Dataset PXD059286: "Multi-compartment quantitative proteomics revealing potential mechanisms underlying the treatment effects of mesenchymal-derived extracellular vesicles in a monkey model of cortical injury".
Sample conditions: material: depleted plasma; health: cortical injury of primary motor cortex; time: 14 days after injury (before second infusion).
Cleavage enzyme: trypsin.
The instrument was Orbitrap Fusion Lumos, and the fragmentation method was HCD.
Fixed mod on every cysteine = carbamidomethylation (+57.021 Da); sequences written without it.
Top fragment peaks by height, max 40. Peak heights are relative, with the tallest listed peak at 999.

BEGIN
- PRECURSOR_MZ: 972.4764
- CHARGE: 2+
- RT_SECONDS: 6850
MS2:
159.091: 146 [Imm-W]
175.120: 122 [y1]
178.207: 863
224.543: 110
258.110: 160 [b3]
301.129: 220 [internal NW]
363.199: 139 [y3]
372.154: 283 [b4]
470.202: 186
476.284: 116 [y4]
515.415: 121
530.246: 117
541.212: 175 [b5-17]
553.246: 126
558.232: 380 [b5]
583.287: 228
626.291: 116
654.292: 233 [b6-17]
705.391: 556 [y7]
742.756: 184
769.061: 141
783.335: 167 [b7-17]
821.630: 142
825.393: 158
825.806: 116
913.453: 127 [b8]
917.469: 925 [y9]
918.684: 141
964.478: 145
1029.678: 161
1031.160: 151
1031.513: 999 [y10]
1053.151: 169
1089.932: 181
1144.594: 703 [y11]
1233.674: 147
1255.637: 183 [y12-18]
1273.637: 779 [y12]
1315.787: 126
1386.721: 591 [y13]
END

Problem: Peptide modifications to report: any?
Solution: No reportable modification.

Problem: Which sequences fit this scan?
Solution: DAANWLEINPDTGAISTR, probability 0.99